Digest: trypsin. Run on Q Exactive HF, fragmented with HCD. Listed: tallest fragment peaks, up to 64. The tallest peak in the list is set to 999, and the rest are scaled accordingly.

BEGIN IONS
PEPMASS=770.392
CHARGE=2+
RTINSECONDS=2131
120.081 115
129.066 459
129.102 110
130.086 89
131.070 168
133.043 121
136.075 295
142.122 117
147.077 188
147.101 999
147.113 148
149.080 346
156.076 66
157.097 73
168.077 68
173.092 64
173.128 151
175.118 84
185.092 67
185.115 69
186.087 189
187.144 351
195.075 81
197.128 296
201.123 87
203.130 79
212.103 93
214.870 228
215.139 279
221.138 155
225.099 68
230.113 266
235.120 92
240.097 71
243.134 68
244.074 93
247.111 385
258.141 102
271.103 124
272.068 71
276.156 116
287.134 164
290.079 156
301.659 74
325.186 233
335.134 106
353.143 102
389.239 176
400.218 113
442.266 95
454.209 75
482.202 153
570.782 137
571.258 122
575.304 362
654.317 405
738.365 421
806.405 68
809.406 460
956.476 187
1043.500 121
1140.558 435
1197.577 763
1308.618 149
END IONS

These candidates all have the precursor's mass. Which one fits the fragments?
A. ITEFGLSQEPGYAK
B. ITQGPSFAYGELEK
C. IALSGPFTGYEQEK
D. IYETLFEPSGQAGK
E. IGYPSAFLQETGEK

(B)
How many b and y ions does each candidate match? 2 for A, 13 for B, 3 for C, 1 for D and 2 for E.

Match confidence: 99%
Ion assignments: 120.081: Imm-F | 129.102: y1-H2O | 130.086: y1-NH3 | 136.075: Imm-Y | 147.113: y1 | 157.097: int PS-CO | 185.092: int PS | 186.087: int QG | 187.144: a2 | 197.128: b2-H2O | 212.103: int TQ-H2O | 215.139: b2 | 230.113: int TQ | 243.134: int EL | 258.141: y2-H2O | 276.156: y2 | 287.134: int TQG | 325.186: b3-H2O | 389.239: y3 | 400.218: b4 | 570.782: y10^2 | 575.304: y5 | 654.317: y12-H2O^2 | 738.365: y6 | 809.406: y7 | 956.476: y8 | 1043.500: y9 | 1140.558: y10 | 1197.577: y11 | 1308.618: y12-NH3